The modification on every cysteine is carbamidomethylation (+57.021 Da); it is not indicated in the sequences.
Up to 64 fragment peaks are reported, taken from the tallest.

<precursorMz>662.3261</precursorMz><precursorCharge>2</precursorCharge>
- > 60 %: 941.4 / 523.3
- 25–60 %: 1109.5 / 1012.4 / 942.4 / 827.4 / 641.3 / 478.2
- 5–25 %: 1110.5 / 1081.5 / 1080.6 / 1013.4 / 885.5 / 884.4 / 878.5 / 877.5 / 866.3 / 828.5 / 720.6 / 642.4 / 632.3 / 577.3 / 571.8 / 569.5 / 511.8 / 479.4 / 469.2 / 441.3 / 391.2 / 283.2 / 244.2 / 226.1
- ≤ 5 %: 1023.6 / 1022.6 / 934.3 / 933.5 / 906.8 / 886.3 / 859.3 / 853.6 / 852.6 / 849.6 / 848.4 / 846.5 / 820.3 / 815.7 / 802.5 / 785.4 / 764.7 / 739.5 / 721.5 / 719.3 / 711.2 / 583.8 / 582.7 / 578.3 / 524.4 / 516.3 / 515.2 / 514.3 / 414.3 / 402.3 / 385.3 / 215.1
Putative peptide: TLPAGGWYSM[Oxidation]PK - firm, 99%
Chemical formula: C61H90N14O17S
Theoretical neutral mass: 1322.6329 Da
Precursor mass error: +3.6 ppm
Intensity explained: 59%
Bond coverage: 9 of 11
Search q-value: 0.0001
Observed mass: 1322.638 Da
Residues whose order the peaks leave open: T1-L2, P11-K12
Fragment ions: 244.2 is y2; 391.2 is y3; 478.2 is y4; 641.3 is y5; 827.4 is y6; 414.3 is y6^2; 884.4 is y7; 941.4 is y8; 1012.4 is y9; 1109.5 is y10; 215.1 is b2; 846.5 is b8; 933.5 is b9; 1080.6 is b10; 226.1 is y2-H2O; 866.3 is y7-H2O; 469.2 is a6; 642.4 is y5 isotope; 885.5 is y7 isotope; 942.4 is y8 isotope; 1013.4 is y9 isotope; 1081.5 is b10 isotope; 1110.5 is y10 isotope

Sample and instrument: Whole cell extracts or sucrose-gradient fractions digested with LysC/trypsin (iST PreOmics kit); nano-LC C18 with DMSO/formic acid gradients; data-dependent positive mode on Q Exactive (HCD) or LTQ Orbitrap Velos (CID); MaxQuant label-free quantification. Experimental condition: organism: Bdellovibrio bacteriovorus; material: cells; extract: sucrose gradient top fraction (soluble cytosolic proteins); method: LTQ Orbitrap Velos, CID, 120 min stepped gradient. Enzymatic digestion was performed using trypsin. Note that fragmentation was by CID. The fragment scans are low resolution (about ±0.5 m/z).